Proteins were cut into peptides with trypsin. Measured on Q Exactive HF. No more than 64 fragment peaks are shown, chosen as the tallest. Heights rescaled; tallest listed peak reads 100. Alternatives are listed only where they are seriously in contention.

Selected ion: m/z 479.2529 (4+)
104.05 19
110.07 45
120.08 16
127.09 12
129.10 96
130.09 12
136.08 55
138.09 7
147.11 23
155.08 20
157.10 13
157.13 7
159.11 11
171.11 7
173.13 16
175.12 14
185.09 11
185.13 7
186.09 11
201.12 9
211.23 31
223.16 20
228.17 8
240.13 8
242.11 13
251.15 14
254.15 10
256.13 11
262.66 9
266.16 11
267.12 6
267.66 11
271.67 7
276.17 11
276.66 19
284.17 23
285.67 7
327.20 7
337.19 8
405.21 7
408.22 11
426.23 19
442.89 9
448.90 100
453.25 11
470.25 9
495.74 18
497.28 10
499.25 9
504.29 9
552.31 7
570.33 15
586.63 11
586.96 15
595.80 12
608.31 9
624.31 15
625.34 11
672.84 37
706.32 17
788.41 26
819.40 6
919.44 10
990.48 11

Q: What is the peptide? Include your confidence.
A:
- VKGPTSPGSLAMYQNVHK: 0.99

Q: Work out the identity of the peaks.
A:
104.05	immonium M
110.07	immonium H
127.09	internal-GP-CO
129.10	y(1)-H2O
130.09	y(1)-NH3
136.08	immonium Y
147.11	y(1)
155.08	internal-GP
157.10	internal-SP-CO
157.13	internal-LA-CO
173.13	internal-SL-CO
185.09	internal-SP
185.13	internal-LA
201.12	internal-SL
228.17	b(2)
242.11	internal-SPG
256.13	internal-GPT
266.16	y(2)-H2O
276.66	b(6)-H2O++
284.17	y(2)
285.67	b(6)++
426.23	internal-PGSLA
448.90	y(12)+++
495.74	y(8)++
497.28	y(4)
552.31	b(6)-H2O
570.33	b(6)
595.80	y(10)++
608.31	y(5)-NH3
624.31	y(11)++
625.34	y(5)
672.84	y(12)++
788.41	y(6)
919.44	y(7)
990.48	y(8)

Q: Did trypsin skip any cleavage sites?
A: The sequence shows 1: after K2.

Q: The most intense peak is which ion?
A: That peak, m/z 448.90, is y(12)+++: the last 12 residues (PGSLAMYQNVHK), charge 3+.

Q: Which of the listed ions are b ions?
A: b2 and b6.